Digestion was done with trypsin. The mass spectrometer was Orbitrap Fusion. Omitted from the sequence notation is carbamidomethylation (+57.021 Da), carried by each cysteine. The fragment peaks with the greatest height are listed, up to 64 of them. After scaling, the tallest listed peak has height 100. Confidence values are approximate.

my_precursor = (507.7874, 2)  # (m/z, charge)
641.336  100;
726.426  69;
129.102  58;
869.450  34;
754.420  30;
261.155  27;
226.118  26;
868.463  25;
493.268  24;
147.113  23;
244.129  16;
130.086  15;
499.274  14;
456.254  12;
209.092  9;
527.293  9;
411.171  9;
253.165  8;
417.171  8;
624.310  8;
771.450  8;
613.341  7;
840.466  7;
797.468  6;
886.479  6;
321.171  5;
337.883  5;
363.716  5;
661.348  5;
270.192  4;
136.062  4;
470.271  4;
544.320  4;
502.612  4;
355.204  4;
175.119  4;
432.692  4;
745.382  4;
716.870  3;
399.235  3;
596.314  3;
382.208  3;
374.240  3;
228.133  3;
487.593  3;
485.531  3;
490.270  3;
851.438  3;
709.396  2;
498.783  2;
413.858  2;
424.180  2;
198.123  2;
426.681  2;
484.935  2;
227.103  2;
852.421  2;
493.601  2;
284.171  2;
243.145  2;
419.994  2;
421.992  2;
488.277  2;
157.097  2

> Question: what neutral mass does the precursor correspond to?
1013.560 Da, from (m/z − 1.00728) × 2.

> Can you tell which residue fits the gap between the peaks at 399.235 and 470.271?
The difference is 71.036, which corresponds to alanine (A), residue mass 71.037.

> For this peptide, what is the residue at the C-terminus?
Lysine, K.

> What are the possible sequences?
{"LREAGNINK": "confident"}

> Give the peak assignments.
641.34  b6
726.43  a7
129.10  y1-H2O
754.42  b7
261.16  y2
868.46  b8
147.11  y1
244.13  y2-NH3
130.09  y1-NH3
499.27  p-NH3++
527.29  b5
253.17  b2-NH3
624.31  b6-NH3
613.34  a6
840.47  a8
321.17  b6++
270.19  b2
470.27  b4
745.38  y7
399.24  b3
382.21  b3-NH3
374.24  y3
228.13  NI internal
851.44  b8-NH3
498.78  p-H2O++
243.15  y2-H2O
488.28  y4

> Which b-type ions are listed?
b2, b3, b4, b5, b6, b7 and b8.

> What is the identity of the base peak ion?
The identity of the m/z 641.336 peak is b6: the first 6 residues (LREAGN), charge 1+.

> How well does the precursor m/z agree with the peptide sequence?
The calculated m/z equals 507.7882; accordingly, the error equals -1.5 ppm.